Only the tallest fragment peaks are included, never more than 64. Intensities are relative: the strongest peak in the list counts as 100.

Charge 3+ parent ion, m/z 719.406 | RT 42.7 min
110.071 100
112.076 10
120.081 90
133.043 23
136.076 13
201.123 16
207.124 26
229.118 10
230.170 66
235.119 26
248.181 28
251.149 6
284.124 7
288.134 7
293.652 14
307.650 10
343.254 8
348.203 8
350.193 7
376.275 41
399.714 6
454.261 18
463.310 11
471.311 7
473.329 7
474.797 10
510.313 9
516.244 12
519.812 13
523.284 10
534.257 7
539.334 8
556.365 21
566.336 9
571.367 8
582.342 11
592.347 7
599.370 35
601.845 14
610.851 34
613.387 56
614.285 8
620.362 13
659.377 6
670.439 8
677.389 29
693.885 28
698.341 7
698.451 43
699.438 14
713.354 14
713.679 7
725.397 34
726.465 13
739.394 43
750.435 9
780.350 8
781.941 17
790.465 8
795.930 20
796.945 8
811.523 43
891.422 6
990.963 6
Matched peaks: {"y_5+": 566.336, "b_1+": 343.254, "b_2+": 471.311, "b_3+": 599.370, "b_5+": 811.523, "b_6++": 474.797, "b_7++": 510.313, "b_9++": 582.342, "b_10++": 610.851, "b_11++": 659.377, "b_12++": 739.394, "b_13++": 795.930, "y_2-H2O+": 201.123, "b_10-H2O++": 601.845, "a_3+": 571.367, "internal LPH": 348.203, "imm H": 110.071, "imm C(cam)": 133.043, "cleaved tag": 230.170}
Candidate peptides: {"[TMT6plex]-LQQVLHAGSGPC[Carbamidomethyl]LPHLLS": "very likely, 90%"}
Elemental formula: C93[13C]4H159N26[15N]O26S; Share of listed intensity explained: 39%; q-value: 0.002; Protein match: Alpha-2-antiplasmin (SERPINF2, P08697); Position in protein: 132-149; Neutral mass: 2155.196 Da; Peptide ends: one end was not made by the enzyme; Residues the ladder does not order: V4-L5, G8-S9, P14-S18

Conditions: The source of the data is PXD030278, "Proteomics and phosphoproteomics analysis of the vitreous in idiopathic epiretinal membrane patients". The sample was prepared from Homo sapiens. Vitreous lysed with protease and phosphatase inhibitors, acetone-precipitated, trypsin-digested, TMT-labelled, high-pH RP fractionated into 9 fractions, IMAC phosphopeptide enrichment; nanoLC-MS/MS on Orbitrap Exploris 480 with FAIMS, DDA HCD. Proteins were proteolysed with trypsin. Spectra were acquired by HCD fragmentation; the instrument was Orbitrap Exploris 480.